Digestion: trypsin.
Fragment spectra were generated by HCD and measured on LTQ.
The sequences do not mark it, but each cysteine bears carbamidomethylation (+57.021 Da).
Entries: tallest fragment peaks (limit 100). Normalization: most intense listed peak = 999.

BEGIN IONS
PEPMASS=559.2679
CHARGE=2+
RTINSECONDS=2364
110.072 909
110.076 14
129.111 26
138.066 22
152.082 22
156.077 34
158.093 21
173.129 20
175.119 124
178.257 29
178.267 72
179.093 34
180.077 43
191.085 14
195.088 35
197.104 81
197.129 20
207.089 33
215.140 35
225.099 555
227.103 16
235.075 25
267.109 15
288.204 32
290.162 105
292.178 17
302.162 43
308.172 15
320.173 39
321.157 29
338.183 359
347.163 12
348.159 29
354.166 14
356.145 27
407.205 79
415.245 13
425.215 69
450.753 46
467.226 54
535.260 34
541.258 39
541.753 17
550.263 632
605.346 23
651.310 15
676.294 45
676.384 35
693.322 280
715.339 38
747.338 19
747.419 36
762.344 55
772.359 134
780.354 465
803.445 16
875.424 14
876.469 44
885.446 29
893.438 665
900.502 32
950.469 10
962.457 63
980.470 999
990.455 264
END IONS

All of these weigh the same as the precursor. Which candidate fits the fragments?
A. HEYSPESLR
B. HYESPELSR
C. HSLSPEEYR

HSLSPEEYR, listed as C. Totals of matched b and y ions: 4 for A, 2 for B and 11 for C.

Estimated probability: 99%
Identified fragments:
m/z 980.470: y8
m/z 110.072: Imm-H
m/z 893.438: y7
m/z 550.263: p-H2O 2+
m/z 225.099: b2
m/z 780.354: b7
m/z 338.183: b3
m/z 693.322: y5
m/z 175.119: y1
m/z 197.104: a2
m/z 407.205: b4-H2O
m/z 425.215: b4
m/z 962.457: y8-H2O
m/z 762.344: b7-H2O
m/z 467.226: y3
m/z 676.294: y5-NH3
m/z 320.173: b3-H2O
m/z 207.089: b2-H2O
m/z 321.157: y2-NH3
m/z 356.145: internal PEE
m/z 158.093: y1-NH3
m/z 227.103: internal PE
m/z 651.310: b6
m/z 875.424: y7-H2O
m/z 347.163: y5 2+